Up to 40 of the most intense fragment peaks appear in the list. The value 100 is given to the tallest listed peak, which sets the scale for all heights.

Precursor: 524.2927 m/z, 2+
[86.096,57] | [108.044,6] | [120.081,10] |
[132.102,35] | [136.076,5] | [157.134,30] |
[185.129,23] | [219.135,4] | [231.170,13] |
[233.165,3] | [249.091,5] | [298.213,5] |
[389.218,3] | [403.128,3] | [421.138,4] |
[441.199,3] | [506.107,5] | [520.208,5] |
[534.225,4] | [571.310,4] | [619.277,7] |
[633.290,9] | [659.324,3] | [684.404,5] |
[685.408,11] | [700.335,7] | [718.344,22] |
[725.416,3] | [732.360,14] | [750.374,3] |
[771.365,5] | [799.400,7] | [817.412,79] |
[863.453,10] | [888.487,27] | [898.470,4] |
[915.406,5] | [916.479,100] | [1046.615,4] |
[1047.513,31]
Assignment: ALLGDTM[Oxidation]VVL [firm]
Elemental formula: C46H82N10O15S
Calculated mass: 1046.5682 Da
Precursor error: +2.5 ppm
Bonds covered: 6 of 9
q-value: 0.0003
Protein match: Multiple epidermal growth factor-like domains protein 8 (MEGF8, Q7Z7M0)
Residues: 1791-1800
Residues the ladder does not order: A1-L2, G4-T6
Assignments:
y1	132.102
y2	231.170
y7	750.374
y8	863.453
b2	185.129
b3	298.213
b6	571.310
b7	718.344
b8	817.412
b9	916.479
y7-H2O	732.360
b7-H2O	700.335
b8-H2O	799.400
b9-H2O	898.470
a2	157.134
a9	888.487
int. TM[Oxidation]	249.091
int. GDTM[Oxidation]	421.138
L/I immonium	86.096

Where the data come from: The sample material stems from Homo sapiens. Experimental condition: run type: fraction series; strain: SK-N-MC expressing HLA-A*02:01; material: cells; health: Ewing sarcoma; treatment: untreated; extract: HLA class I peptides (bb7.2 immunoprecipitation); fraction: 7. Protease treatment was omitted before the peptides were measured. Recorded on Orbitrap Fusion.